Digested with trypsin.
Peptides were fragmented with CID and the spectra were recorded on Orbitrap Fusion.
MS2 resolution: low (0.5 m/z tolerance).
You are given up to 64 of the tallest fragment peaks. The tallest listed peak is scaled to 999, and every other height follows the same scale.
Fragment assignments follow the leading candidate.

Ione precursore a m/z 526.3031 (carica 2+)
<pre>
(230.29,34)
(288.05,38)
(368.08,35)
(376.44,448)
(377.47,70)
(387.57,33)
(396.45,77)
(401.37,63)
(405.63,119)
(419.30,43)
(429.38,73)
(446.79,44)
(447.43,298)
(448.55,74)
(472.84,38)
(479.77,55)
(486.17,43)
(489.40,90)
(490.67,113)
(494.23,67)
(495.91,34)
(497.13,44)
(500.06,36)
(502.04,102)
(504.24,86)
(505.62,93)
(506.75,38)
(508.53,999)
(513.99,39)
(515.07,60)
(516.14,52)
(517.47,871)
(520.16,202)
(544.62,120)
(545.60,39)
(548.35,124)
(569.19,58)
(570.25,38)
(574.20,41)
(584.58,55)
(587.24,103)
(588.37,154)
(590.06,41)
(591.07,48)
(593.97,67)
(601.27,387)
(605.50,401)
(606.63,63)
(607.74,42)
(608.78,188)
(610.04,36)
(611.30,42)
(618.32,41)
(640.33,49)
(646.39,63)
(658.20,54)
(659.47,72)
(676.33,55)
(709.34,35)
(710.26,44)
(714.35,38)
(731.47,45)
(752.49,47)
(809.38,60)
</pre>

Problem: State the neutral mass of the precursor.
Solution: 1050.592 Da, where the mass equals 2 times (m/z − 1.00728).

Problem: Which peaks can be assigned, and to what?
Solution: 376.44 = y1, 447.43 = y2, 548.35 = y3, 605.50 = y4, 752.49 = y5, 405.63 = y6 2+, 504.24 = b5, 676.33 = b7, 587.24 = b6-H2O, 588.37 = y4-NH3 or b6-NH3, 517.47 = precursor-H2O 2+, 377.47 = y1 iso1, 448.55 = y2 iso1, 606.63 = y4 iso1

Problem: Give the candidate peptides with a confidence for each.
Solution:
#1 ELGFGTAK[TMT6plex], probability 0.99